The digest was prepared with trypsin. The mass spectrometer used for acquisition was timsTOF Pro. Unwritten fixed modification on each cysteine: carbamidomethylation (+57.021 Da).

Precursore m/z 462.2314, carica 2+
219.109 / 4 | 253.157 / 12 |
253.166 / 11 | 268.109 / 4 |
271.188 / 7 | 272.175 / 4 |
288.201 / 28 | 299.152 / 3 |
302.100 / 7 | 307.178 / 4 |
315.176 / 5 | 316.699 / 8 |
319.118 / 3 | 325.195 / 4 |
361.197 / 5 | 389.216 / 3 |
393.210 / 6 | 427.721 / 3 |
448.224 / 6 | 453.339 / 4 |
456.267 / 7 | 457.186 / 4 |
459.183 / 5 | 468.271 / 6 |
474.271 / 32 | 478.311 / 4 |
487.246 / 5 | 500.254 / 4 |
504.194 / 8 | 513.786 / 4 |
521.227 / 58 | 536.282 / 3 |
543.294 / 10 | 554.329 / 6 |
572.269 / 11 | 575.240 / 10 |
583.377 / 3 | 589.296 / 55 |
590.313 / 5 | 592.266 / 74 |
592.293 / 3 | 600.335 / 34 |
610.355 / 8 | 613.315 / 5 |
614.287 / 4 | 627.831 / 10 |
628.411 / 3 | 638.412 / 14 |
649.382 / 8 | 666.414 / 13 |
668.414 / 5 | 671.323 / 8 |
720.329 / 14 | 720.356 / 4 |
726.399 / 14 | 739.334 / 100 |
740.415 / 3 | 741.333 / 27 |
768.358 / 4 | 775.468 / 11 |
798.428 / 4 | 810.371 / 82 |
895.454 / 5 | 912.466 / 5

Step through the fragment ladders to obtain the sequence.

Precursor: m/z 462.2314; charge: 2+; neutral mass: 922.448 Da.

The y series goes from the C-terminus, and its starting value is water plus a proton (19.018):
y2 361.197: +342.179 = possibly R + W
y3 521.227: +160.030 = C(+57.02)
y4 592.266: +71.039 = A
y5 739.334: +147.068 = F
y6 810.371: +71.037 = A
How far from the last y ion to MH+? 113.08 = L/I

From these steps alone: LAFAC{342.179}. L is written for L/I.

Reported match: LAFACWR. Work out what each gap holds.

- WR: calculated 342.180, observed 342.179
Its calculated mass is 922.448 Da, and the precursor gives 922.448.

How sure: 99%
Ion assignments: y5 at 739.334, y6 at 810.371, y4 at 592.266, y3 at 521.227, y4-NH3 at 575.240, y2 at 361.197